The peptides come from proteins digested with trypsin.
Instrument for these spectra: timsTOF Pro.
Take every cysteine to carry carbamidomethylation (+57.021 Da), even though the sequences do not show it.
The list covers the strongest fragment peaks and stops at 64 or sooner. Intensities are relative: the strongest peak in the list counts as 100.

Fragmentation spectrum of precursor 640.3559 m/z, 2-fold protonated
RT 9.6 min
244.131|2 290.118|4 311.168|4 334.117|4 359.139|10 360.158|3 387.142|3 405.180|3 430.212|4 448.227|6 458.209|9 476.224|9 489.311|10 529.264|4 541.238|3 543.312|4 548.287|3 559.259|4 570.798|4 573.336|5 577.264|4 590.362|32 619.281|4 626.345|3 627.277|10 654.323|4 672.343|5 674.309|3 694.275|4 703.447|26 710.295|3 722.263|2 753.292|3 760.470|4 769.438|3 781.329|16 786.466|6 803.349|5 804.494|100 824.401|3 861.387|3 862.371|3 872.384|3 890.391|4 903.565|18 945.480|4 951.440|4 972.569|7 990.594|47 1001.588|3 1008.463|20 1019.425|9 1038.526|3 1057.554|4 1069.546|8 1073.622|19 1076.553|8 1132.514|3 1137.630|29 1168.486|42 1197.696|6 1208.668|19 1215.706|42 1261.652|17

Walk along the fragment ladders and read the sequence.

For precursor m/z 640.3559 and charge 2+: neutral mass 1278.697 Da.

y ions read from the C-terminal end; the starting point is water plus a proton (19.018):
y? 489.311: +470.293 = a gap that this step does not resolve
y? 590.362: +101.051 = T
y? 703.447: +113.085 = L/I
y? 804.494: +101.047 = T
y? 903.565: +99.071 = V
y? 990.594: +87.029 = S
y? 1137.630: +147.036 = M(+15.99)
y? 1208.668: +71.038 = A
MH+ - last y ion: 71.04 = A

We read the b series from the N-terminus, starting from a proton (1.007):
b? 290.118: +289.111 = a gap that this step does not resolve
b? 577.264: +287.146 = possibly M + R, or T + W (order not shown)

Combined: AAM(ox)SVTLT[gap 470.293]. These steps give only the mass of each gap. Read L as L or I.

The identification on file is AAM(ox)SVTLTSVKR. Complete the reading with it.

470.293: SVKR, 470.297 by calculation
The whole peptide comes to 1278.697 Da, against 1278.697 measured.

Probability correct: 99%
Identified fragments:
b3	290.118
b4-18	359.139
int(AM(ox)SV)	405.180
b5-18	458.209
y4	489.311
b6-18	559.259
y5-17	573.336
b6	577.264
y5	590.362
b7-18	672.343
y6	703.447
y7	804.494
y8	903.565
y9	990.594
y10	1137.630
y11	1208.668